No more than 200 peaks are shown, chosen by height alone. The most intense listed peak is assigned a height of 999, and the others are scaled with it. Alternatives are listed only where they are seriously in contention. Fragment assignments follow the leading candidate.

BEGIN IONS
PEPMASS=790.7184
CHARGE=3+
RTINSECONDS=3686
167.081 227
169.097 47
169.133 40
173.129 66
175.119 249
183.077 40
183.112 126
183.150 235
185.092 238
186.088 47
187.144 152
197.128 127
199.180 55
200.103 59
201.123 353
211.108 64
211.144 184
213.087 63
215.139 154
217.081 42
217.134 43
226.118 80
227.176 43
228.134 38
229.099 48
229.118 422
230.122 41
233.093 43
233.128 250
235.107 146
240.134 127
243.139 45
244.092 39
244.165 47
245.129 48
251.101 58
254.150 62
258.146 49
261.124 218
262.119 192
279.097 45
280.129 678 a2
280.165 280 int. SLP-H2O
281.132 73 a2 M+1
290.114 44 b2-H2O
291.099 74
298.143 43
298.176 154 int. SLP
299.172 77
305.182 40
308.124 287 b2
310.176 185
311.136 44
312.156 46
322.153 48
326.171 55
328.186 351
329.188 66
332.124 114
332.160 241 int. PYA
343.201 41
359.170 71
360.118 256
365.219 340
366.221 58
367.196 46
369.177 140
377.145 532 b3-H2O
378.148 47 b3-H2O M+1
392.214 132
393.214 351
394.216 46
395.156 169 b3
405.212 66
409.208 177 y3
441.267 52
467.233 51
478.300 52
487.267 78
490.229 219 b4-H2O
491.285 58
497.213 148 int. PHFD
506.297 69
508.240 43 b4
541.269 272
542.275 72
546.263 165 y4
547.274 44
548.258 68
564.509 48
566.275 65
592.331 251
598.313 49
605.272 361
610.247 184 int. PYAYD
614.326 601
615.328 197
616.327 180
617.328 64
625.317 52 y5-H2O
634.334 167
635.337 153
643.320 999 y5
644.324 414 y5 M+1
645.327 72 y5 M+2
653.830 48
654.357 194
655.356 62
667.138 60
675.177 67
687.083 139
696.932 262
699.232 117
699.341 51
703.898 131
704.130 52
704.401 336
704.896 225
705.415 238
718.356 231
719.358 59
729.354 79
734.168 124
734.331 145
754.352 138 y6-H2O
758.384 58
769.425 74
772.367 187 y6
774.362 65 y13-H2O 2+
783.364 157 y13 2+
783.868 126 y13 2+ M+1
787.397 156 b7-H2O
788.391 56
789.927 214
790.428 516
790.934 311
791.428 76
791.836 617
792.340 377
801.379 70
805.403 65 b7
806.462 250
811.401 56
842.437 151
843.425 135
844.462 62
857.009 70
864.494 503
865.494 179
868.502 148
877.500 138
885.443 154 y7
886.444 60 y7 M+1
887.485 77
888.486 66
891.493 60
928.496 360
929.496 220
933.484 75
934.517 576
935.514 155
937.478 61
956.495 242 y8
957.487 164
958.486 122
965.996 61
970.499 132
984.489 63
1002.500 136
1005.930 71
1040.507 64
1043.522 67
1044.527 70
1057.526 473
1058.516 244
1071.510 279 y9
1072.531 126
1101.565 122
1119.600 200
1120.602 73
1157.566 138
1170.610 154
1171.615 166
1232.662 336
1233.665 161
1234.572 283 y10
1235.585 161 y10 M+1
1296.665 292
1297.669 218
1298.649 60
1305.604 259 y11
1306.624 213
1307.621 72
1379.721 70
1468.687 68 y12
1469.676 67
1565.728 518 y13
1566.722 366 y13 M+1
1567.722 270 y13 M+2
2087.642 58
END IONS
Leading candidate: [Carbamidomethyl]-SYSLPSLPYAYDALEPHFDK
Probability: 70%

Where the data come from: Cleaved with trypsin. Instrument: Q Exactive HF; fragmentation: HCD.